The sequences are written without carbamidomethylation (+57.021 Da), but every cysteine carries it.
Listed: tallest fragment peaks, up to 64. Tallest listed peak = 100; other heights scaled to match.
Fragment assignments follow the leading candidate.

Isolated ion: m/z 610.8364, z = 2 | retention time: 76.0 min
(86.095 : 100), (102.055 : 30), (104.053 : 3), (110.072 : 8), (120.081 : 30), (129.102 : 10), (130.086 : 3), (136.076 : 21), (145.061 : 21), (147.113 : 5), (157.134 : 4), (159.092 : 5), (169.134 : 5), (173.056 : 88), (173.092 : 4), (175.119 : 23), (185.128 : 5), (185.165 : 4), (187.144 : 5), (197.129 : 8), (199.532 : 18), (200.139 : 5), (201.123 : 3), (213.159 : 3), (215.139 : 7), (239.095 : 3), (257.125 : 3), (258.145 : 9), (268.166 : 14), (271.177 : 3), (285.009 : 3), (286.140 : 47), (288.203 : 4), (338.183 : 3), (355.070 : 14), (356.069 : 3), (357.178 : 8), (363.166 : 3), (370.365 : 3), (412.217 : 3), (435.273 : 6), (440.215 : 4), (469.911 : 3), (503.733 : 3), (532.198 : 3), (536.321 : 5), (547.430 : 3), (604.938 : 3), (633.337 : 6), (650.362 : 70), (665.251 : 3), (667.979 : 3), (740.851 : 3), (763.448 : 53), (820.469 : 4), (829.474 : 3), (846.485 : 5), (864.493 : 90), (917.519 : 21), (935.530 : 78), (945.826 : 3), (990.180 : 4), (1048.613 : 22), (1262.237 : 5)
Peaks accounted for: 86.095 is immonium L/I, 102.055 is immonium E, 120.081 is immonium F, 145.061 is a1, 157.134 is int(IA-CO), 173.056 is b1, 173.092 is int(AT), 175.119 is y1, 185.128 is int(IA), 187.144 is int(TI-CO), 197.129 is int(TI-H2O), 215.139 is int(TI), 258.145 is a2, 271.177 is y2-NH3, 286.140 is b2, 288.203 is y2, 357.178 is b3, 363.166 is int(NTF), 435.273 is y3, 440.215 is b4-H2O, 536.321 is y4, 633.337 is y5-NH3, 650.362 is y5, 763.448 is y6, 846.485 is y7-H2O, 864.493 is y7, 917.519 is y8-H2O, 935.530 is y8, 1048.613 is y9
Possible peptides:
1. [+43.0058]-EIATINTFLR - fairly high
Formula: C54H89N15O17
Monoisotopic mass: 1219.6561 Da
Intensity explained: 80%
Backbone bonds with an ion: 9 of 9
From protein: Large ribosomal subunit protein uL29 (rpmC, A0A0B7GXN8)
Neutral mass: 1219.658 Da

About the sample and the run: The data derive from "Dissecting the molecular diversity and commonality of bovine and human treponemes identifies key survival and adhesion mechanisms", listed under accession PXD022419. Peptides were produced with trypsin as the protease. Mass spectrometer: Q Exactive.